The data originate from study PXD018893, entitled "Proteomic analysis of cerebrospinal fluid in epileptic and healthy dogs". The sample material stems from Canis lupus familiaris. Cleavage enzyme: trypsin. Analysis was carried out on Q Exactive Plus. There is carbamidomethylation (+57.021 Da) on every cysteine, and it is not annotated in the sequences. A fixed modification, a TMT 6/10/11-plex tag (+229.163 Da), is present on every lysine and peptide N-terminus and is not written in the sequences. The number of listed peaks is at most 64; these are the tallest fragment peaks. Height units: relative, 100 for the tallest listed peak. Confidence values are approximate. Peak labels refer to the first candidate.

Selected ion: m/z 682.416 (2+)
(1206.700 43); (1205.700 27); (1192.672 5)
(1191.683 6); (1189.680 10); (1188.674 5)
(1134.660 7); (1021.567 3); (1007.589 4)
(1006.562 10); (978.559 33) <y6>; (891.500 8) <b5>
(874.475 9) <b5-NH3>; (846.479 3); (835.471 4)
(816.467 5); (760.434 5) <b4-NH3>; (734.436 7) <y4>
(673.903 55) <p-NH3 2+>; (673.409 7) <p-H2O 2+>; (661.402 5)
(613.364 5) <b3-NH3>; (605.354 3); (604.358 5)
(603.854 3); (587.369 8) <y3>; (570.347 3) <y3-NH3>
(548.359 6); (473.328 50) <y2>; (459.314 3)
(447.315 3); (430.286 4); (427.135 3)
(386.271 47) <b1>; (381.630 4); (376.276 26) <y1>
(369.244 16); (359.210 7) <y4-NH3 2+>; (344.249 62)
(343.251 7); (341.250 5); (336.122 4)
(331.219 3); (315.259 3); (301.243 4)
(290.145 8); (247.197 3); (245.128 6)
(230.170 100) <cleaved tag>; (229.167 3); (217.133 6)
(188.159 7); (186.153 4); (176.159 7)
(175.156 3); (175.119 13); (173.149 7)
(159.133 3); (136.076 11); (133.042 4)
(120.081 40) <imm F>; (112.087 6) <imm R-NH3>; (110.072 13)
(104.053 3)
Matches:
1. RPFFNPK [confident]
Chemical formula: C60[13C]8H104N14[15N]2O13; Bonds covered: 5 of 6; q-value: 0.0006; Taxon: Canis lupus; Measured neutral mass: 1362.817 Da; Order not shown by the fragments: P2-F3